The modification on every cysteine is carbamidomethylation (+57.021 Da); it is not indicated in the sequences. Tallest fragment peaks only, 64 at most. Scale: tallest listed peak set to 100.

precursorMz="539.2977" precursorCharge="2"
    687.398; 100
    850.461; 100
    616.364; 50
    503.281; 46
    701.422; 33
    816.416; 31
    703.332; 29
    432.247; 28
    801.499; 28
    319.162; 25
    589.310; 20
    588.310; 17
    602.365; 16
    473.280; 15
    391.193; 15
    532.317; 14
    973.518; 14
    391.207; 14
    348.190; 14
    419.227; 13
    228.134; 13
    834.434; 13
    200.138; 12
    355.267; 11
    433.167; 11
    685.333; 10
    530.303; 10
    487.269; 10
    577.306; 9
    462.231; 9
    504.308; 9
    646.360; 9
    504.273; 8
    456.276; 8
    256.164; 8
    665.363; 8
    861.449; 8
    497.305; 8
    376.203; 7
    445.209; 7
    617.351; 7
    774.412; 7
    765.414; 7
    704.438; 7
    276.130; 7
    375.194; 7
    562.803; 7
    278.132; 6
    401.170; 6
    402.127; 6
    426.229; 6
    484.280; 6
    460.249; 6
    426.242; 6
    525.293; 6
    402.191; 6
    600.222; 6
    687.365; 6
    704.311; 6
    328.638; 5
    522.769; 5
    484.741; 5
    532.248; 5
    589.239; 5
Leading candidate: NLYALAIDGK
Confidence: high
PTMs: none
Precursor error: -5.3 ppm
Intensity explained: 49%
Protein: Dicarboxylic amino acid permease (DIP5, P53388)
Measured neutral mass: 1076.581 Da
Interpreted peaks:
a2 200.138
b2 228.134
int(ALA) 256.164
y3 319.162
int(LYA) 348.190
b3 391.193
int(YALA) 419.227
y4 432.247
b4-NH3 445.209
b4 462.231
y9-H2O^2+ 473.280
y5 503.281
precursor-H2O^2+ 530.303
y6 616.364
b6 646.360
y7 687.398
y8 850.461

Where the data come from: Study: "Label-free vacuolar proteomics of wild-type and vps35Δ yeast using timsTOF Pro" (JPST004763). Sample species: Saccharomyces cerevisiae. Recorded for this sample: strain: BY4741; material: isolated vacuoles; genotype: vps35 deletion; time: stationary phase. The protease used was trypsin. The spectra were recorded on timsTOF Pro.